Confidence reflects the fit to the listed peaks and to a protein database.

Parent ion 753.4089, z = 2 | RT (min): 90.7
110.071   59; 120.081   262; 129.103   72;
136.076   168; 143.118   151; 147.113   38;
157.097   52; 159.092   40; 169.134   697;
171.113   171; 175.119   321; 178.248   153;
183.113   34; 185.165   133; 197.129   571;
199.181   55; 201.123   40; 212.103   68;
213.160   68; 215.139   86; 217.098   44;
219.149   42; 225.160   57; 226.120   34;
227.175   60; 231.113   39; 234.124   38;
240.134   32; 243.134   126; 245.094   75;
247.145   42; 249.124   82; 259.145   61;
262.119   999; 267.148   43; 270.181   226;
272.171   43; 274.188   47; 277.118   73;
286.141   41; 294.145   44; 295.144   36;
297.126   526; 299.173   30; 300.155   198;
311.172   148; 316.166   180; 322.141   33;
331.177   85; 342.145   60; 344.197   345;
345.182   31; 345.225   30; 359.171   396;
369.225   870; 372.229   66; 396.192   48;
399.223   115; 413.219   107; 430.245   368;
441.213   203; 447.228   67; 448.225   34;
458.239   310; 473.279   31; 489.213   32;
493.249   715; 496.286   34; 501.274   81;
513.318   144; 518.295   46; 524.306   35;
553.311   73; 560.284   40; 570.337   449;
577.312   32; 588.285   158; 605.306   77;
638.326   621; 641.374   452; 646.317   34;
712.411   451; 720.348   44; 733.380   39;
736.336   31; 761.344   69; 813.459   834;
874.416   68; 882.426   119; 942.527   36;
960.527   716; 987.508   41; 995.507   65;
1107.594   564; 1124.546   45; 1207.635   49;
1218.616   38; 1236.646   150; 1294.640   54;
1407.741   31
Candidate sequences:
- VGLEFFTAAGPAAVR, 99%
Mods: none
Molecular formula: C70H108N18O19
Precursor mass error: -0.4 ppm
Matched intensity: 33%
Bond coverage: 12 of 14
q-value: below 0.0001
Marked peaks: immonium F at 120.081; a2 at 129.103; b2 at 157.097; y1 at 175.119; int AGP at 226.120; int PAA at 240.134; b3 at 270.181; y2 at 274.188; int GLE at 300.155; y3 at 345.225; int FFT at 396.192; b4 at 399.223; int GLEF at 447.228; y5-NH3 at 496.286; y5 at 513.318; y6-NH3 at 553.311; y6 at 570.337; y7 at 641.374; y8 at 712.411; y9 at 813.459; y10 at 960.527; y11 at 1107.594; y12 at 1236.646

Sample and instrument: Sample organism: Moorella thermoacetica ATCC 39073. Conditions of this sample: strain: ATCC 39073. The enzyme used for digestion was trypsin. The instrument was Orbitrap Fusion Lumos, and the fragmentation method was HCD.